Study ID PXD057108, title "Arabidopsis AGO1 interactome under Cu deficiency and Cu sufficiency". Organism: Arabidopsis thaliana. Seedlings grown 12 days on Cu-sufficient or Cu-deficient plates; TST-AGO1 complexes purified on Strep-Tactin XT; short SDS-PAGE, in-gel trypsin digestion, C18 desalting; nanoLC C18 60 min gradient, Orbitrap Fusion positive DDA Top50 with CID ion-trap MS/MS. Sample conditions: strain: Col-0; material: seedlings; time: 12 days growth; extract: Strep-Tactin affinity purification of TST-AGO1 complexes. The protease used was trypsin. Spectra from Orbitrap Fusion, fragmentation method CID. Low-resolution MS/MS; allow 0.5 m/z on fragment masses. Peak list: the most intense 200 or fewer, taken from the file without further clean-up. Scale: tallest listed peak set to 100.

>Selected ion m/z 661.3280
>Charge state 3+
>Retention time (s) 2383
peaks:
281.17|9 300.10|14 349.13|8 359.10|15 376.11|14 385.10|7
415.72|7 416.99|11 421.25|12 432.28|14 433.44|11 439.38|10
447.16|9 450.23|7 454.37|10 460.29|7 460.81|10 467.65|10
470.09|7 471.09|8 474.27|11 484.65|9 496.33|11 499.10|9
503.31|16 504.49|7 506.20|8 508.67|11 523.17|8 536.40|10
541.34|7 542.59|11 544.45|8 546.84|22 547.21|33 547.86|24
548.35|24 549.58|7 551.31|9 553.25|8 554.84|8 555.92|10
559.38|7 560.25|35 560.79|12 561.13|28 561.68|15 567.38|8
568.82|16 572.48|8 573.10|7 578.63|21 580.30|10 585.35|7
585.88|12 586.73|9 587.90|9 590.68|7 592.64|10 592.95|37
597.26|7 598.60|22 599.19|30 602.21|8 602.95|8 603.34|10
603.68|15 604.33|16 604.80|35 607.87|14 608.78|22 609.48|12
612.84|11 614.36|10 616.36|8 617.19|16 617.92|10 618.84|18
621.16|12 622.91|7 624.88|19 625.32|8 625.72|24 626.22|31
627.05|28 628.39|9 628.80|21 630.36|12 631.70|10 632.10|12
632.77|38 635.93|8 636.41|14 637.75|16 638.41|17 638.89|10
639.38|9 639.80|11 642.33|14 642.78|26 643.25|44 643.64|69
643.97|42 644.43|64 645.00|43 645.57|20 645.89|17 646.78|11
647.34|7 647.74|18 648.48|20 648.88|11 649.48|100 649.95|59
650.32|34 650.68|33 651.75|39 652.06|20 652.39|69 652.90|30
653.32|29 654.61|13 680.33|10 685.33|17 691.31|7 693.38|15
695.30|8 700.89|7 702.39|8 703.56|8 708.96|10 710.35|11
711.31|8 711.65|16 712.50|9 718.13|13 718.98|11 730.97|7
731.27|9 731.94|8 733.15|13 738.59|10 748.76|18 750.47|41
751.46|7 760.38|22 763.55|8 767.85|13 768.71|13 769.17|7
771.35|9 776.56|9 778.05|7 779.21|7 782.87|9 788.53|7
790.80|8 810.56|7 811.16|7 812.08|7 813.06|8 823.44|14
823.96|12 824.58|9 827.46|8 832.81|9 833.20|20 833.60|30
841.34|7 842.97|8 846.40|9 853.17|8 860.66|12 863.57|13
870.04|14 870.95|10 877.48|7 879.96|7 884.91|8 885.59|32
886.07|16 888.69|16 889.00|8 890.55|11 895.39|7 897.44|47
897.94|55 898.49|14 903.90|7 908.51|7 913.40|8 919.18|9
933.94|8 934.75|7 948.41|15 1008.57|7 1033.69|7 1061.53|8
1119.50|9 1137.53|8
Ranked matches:
1) STEETHYVTALGDQFKR	near certain
Elemental formula: C86H132N24O30 | Calculated mass: 1980.9541 Da | Cleavages seen: 10 of 16 | Neutral mass: 1980.962 Da | Stretches of unproven order: S1-T2, Y7-V8, T9-A10, D13-Q14, F15-R17
Assignments: 447.16 (b_4) | 450.23 (y_3) | 474.27 (b_8^2) | 560.25 (b_10^2 or y_4-H2O) | 649.48 (y_11^2) | 685.33 (b_6) | 693.38 (y_5) | 718.13 (y_12^2) | 750.47 (y_6) | 751.46 (y_6+i) | 833.20 (y_14^2) | 863.57 (y_7) | 897.94 (y_15^2) | 1119.50 (b_10)